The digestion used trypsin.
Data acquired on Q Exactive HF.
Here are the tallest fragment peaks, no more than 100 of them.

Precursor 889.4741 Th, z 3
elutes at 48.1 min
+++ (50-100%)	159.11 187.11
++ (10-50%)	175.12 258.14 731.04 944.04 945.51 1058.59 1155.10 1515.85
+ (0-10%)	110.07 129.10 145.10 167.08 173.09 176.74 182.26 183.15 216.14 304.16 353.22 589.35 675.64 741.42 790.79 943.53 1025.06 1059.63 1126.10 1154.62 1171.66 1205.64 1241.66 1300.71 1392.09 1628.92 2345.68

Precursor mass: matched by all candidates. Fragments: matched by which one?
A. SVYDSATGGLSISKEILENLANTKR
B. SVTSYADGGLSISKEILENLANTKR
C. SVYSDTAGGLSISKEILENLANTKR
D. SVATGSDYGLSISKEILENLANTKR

Best fit: D
Series b and y, matched ions: 10 for A, 10 for B, 10 for C and 14 for D.

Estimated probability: 99%
Annotated peaks: 175.12 = y(1), 589.35 = y(5), 945.51 = y(8), 1058.59 = y(9), 1171.66 = y(10), 1300.71 = y(11), 1515.85 = y(13), 1628.92 = y(14), 943.53 = y(17)++, 1025.06 = y(18)++, 1126.10 = y(20)++, 1154.62 = y(21)++, 187.11 = b(2), 258.14 = b(3), 159.11 = a(2), 145.10 = int. AT-CO, 173.09 = int. AT, 216.14 = int. SK, 944.04 = y(17)++ iso1